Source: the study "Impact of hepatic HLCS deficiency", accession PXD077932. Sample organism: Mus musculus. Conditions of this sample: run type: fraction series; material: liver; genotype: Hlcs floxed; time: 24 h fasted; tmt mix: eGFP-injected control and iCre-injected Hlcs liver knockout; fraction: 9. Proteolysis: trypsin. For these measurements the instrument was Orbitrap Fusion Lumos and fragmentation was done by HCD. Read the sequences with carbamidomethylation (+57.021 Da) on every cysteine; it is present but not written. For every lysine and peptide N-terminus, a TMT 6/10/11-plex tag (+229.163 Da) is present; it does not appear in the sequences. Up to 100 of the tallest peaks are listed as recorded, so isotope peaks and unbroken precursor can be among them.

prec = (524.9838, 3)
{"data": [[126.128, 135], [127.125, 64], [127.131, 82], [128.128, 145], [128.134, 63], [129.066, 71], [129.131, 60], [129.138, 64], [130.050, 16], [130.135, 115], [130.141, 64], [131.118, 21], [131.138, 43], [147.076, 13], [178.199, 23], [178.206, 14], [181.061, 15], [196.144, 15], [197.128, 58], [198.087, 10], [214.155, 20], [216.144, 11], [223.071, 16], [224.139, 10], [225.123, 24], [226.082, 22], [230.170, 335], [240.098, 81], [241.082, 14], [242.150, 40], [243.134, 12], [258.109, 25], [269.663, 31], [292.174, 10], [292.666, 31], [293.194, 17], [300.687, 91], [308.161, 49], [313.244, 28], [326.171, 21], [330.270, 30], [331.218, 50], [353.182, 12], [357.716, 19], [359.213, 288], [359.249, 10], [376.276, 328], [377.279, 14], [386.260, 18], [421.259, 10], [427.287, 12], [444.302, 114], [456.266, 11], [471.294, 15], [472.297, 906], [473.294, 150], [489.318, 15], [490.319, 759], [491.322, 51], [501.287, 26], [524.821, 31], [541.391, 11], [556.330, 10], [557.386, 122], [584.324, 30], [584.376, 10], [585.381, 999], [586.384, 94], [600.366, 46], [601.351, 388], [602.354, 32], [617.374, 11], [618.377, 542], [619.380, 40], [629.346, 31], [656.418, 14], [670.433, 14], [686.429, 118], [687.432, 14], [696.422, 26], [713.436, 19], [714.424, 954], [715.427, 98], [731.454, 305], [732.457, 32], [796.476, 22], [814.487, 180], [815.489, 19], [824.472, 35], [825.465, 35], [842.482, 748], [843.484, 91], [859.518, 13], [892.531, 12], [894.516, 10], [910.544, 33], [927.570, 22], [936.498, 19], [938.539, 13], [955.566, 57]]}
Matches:
1. ELIEQLQNK: 98%
Modified residues: only the fixed ones | Formula: C64[13C]8H123N15[15N]2O21 | Mass error: +0.5 ppm | Explained intensity: 89% | Backbone bonds with an ion: 8 of 8
Fragment annotation:
ion	m/z
reporter ion	126.128
reporter ion	127.125
reporter ion	127.131
reporter ion	128.128
reporter ion	128.134
reporter ion	129.131
reporter ion	129.138
reporter ion	130.135
reporter ion	130.141
reporter ion	131.138
int(QL-CO)	214.155
int(IE-H2O)	225.123
tag ion	230.170
int(EQ-H2O)	240.098
int(QL)	242.150
int(IE)	243.134
int(EQ)	258.109
a1+	331.218
b1+	359.213
y1-NH3+	359.249
y1+	376.276
y1+ isotope	377.279
a2+	444.302
b2+	472.297
y2-NH3+	473.294
y2+	490.319
y2+ isotope	491.322
a3+	557.386
b3+	585.381
b3+ isotope	586.384
y3-H2O+	600.366
y3-NH3+	601.351
y3-NH3+ isotope	602.354
y3+	618.377
y3+ isotope	619.380
a4+	686.429
a4+ isotope	687.432
b4+	714.424
b4+ isotope	715.427
y4+	731.454
y4+ isotope	732.457
a5+	814.487
a5+ isotope	815.489
b5-H2O+	824.472
b5+	842.482
b5+ isotope	843.484
y5+	859.518
a6+	927.570
b6-NH3+	938.539
b6+	955.566